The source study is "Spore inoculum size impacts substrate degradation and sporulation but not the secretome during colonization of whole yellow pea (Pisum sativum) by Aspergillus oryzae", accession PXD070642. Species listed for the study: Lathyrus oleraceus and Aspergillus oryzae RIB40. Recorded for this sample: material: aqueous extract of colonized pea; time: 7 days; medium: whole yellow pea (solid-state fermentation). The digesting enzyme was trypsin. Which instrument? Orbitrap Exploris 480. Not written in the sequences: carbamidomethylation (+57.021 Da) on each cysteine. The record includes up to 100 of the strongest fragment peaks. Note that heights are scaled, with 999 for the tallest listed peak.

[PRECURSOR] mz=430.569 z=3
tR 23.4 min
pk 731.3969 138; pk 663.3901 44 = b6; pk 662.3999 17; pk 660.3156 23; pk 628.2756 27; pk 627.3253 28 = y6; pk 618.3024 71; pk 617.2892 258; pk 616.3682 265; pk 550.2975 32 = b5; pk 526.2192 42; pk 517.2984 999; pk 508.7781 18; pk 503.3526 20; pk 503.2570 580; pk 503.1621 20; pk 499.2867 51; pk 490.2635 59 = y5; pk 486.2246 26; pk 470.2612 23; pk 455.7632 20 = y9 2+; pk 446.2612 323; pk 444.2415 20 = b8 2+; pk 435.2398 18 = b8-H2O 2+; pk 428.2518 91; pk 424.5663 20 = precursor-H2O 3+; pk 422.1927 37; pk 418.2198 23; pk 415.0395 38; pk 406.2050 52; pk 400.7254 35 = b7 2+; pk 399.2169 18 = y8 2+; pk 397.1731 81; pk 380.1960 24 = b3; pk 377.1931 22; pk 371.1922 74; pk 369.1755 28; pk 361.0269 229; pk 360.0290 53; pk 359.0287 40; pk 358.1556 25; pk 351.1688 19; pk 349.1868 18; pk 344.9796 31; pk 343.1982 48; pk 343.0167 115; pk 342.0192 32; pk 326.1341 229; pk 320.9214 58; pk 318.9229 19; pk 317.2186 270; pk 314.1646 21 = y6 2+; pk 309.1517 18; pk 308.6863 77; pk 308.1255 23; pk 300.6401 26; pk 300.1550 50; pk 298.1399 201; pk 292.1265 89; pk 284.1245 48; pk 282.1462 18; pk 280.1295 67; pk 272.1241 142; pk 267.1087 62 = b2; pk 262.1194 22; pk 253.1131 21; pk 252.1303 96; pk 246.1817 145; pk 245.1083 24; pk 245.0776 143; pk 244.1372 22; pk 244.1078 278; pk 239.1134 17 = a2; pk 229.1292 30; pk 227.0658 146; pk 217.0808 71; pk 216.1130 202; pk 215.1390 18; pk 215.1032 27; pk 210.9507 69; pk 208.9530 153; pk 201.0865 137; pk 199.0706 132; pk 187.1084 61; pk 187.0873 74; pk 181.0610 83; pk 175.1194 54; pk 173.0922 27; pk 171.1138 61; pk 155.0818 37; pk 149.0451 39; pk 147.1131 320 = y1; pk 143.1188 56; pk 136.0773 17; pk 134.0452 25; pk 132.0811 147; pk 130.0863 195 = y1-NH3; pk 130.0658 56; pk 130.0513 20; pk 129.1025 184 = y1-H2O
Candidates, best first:
1) HEIIGLHSAGQK (probable)
Modified residues: none; Chemical formula: C56H92N18O17; Monoisotopic mass: 1288.6888 Da; Share of listed intensity explained: 13%; Cleavages seen: 8 of 11; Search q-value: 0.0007; From protein: AA9 family lytic polysaccharide monooxygenase AA17 (AA17, Q2UGM5); Residues: 179-190
Probable second peptide in the scan: EDVAEAVK (2+, m/z 430.72): b2 245.08, y2 246.18, y3 317.22, y4 446.26, y5 517.30, y6 616.37, y7 731.40